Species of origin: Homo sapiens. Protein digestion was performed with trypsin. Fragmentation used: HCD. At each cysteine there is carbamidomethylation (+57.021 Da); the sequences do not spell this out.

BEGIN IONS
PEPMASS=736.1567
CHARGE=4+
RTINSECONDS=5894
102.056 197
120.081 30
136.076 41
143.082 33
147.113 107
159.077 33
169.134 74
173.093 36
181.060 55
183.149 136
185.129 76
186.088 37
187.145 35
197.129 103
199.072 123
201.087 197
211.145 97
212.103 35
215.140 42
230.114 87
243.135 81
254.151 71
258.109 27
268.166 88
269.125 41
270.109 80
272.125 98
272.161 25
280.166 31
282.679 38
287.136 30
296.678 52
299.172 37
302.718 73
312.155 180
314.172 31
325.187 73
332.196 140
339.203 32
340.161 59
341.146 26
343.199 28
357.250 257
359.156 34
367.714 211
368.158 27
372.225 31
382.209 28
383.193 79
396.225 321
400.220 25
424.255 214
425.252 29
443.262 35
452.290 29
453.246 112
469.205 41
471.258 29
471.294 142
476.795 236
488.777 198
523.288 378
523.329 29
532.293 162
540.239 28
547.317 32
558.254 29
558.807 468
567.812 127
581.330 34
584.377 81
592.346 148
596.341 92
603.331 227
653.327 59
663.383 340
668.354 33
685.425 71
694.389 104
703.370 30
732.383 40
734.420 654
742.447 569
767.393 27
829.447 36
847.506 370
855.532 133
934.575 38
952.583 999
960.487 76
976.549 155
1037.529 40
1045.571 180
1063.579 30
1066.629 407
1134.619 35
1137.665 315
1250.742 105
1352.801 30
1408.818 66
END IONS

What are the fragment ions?
102.056: Imm-E
143.082: internal AA
147.113: y1
159.077: internal SA
169.134: a2
173.093: internal AE-28
183.149: internal PL-28
185.129: internal AL
186.088: internal AN
187.145: internal TL-28
197.129: b2
201.087: internal AE
211.145: internal PL
212.103: internal NP
215.140: internal TL
230.114: internal SAA
243.135: internal LE
254.151: internal GTL-18
258.109: internal EAG
268.166: b3
272.125: internal AAE
272.161: internal GTL
287.136: internal GAGT
299.172: internal VAQ
314.172: internal ALE
325.187: internal QPV
339.203: internal PVAA
343.199: internal AGTL
357.250: y3
359.156: internal ESAA
382.209: internal NPLG
396.225: b4
400.220: internal TLAN
452.290: internal PVAAL
471.294: y4
476.795: y9^2
581.330: internal PVAALE
584.377: y5
592.346: b6
596.341: internal PLGTLN
663.383: b7
685.425: y6
734.420: b8
742.447: y7
847.506: b9
855.532: y8
934.575: y9-18
952.583: y9
976.549: b10
1045.571: b11-18
1063.579: b11
1066.629: y10
1134.619: b12
1137.665: y11
1250.742: y12
1408.818: y14

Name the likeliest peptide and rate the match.
PVAQPVAALESAAEAGAGTLANPLGTLNPLK
Assignment confidence: 99%

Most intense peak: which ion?
The ion y9 gives the peak at m/z 952.583; it corresponds to the last 9 residues (PLGTLNPLK), charge 1+.